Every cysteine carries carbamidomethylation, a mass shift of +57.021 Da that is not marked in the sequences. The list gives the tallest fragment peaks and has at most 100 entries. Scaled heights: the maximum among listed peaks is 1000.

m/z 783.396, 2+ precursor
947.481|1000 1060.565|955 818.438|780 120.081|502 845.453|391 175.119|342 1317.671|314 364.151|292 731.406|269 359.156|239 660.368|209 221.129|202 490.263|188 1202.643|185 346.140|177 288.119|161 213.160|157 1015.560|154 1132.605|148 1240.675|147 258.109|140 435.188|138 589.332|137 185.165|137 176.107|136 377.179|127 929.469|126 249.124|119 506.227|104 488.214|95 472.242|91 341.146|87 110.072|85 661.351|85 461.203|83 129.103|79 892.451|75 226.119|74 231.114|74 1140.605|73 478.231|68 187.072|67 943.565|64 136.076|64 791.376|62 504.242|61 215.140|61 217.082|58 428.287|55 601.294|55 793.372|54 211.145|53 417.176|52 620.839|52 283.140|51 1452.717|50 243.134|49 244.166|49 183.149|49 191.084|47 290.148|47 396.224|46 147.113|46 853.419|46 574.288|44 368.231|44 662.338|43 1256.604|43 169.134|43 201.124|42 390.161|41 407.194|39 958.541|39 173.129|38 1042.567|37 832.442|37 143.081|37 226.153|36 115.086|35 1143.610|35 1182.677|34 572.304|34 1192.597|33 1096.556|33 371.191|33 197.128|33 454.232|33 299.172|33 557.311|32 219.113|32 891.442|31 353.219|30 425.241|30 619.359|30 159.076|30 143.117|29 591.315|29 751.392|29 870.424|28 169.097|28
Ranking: {"FTDAALESAAVLSDR": "99%"}
Modified residues: none
Chemical formula: C67H108N18O25
Share of listed intensity explained: 69%
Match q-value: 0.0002
Protein match: ATP-dependent Clp protease ATP-binding subunit ClpC (clpC1, A0ABY3YVF4)
Protein positions: 394-408
Residues whose order the peaks leave open: F1-T2
Ion assignments: 175.119 -> y1 | 290.148 -> y2 | 377.179 -> y3 | 490.263 -> y4 | 589.332 -> y5 | 660.368 -> y6 | 731.406 -> y7 | 818.438 -> y8 | 947.481 -> y9 | 1060.565 -> y10 | 1202.643 -> y12 | 1317.671 -> y13 | 249.124 -> b2 | 364.151 -> b3 | 435.188 -> b4 | 506.227 -> b5 | 572.304 -> y5-NH3 | 929.469 -> y9-H2O | 231.114 -> b2-H2O | 346.140 -> b3-H2O | 417.176 -> b4-H2O | 488.214 -> b5-H2O | 601.294 -> b6-H2O | 221.129 -> a2 | 407.194 -> a4 | 478.231 -> a5 | 115.086 -> int. AA-CO | 143.081 -> int. AA | 159.076 -> int. SA | 173.129 -> int. LS-CO | 185.165 -> int. VL-CO | 187.072 -> int. DA | 201.124 -> int. LS | 213.160 -> int. VL | 215.140 -> int. LE-CO | 217.082 -> int. TD | 243.134 -> int. LE | 258.109 -> int. DAA | 288.119 -> int. TDA | 359.156 -> int. TDAA | 371.191 -> int. DAAL | 120.081 -> immonium F

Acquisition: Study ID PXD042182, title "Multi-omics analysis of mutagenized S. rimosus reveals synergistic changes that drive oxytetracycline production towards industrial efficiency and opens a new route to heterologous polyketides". The specimen is from Streptomyces rimosus subsp. rimosus. Conditions of this sample: material: cells. Digest: trypsin. Mass spectrometer used: Q Exactive HF. Fragment m/z values are singly charged equivalents where a charge could be assigned, and as recorded otherwise.